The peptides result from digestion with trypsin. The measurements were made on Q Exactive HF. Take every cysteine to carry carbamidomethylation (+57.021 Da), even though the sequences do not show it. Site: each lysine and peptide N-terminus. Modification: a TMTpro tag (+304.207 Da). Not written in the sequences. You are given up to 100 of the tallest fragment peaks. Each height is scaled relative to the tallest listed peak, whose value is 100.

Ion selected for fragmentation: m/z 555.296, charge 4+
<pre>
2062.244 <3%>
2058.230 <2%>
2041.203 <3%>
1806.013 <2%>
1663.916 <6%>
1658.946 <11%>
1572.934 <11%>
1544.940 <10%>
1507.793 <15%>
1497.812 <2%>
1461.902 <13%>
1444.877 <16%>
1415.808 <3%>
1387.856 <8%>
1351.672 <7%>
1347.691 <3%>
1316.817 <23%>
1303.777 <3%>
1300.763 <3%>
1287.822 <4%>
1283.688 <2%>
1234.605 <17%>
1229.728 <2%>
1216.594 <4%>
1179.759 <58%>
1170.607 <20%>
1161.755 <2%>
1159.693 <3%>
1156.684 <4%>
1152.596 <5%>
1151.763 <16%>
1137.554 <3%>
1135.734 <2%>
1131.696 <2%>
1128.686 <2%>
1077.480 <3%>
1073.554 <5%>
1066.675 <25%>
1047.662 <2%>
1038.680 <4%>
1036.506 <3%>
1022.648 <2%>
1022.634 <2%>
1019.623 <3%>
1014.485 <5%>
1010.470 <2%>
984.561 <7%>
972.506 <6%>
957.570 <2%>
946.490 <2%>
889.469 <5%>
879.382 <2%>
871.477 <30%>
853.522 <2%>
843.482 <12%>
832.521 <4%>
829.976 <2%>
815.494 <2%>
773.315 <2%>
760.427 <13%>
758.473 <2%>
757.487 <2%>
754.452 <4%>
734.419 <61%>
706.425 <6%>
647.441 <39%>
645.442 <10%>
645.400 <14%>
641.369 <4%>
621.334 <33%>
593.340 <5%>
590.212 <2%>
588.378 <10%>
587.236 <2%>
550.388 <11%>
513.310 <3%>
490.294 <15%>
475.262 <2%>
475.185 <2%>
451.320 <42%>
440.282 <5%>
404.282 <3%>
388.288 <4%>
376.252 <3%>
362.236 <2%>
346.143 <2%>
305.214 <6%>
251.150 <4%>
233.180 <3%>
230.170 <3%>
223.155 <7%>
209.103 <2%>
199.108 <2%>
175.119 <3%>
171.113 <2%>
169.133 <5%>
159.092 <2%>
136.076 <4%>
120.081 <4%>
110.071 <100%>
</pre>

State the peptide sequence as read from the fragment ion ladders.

Precursor record: m/z 555.296 | charge 4+ | neutral mass 2217.155 Da.

y series, read from the C-terminus, beginning at water plus a proton (19.018):
y1 451.320: +432.302 = K(+304.21)
y2 588.378: +137.058 = H
y3 645.400: +57.022 = G
y4 760.427: +115.027 = possibly D
y5 889.469: +129.042 = E
y6 1036.506: +147.037 = M(+15.99)
y7 1137.554: +101.048 = T
y8 1234.605: +97.051 = P
y9 1347.691: +113.086 = L/I
Last y ion to whole peptide (MH+): 870.47 = residues left unassigned

b ladder as read from the N-terminus, with a proton (1.007) as the base:
b1 362.236: +361.229 = G with the terminal +304.21
b2 490.294: +128.058 = Q
b3 621.334: +131.040 = M
b4 734.419: +113.085 = L/I
b5 871.477: +137.058 = H
b6 984.561: +113.084 = L/I

Result: GQMLHLPTM[Oxidation]E<gap 115.027>GHK, incomplete where a mass is shown. Read L as L or I.

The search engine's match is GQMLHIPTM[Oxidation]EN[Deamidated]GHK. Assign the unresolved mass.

115.027: N[Deamidated], 115.027 by calculation
Calculated mass 2217.153 Da; observed 2217.155 Da.

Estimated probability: 99%
Peak identities:
451.320 y1 +K
588.378 y2 +H
645.400 y3 +G
760.427 y4 +N[Deamidated]
889.469 y5 +E
1036.506 y6 +M[Oxidation]
1137.554 y7 +T
1234.605 y8 +P
1347.691 y9 +I
362.236 b1 +G
490.294 b2 +Q
621.334 b3 +M
734.419 b4 +L
871.477 b5 +H
984.561 b6 +I
972.506 y6-CH4SO
1073.554 y7-CH4SO
1170.607 y8-CH4SO
1216.594 y8-H2O
1283.688 y9-CH4SO
593.340 a3
706.425 a4
843.482 a5
171.113 internal-PT-CO
199.108 internal-PT
223.155 internal-LH-CO
251.150 internal-LH
346.143 internal-PTM[Oxidation]
475.185 internal-PTM[Oxidation]E
590.212 internal-PTM[Oxidation]EN[Deamidated]
110.071 H immonium
305.214 tag ion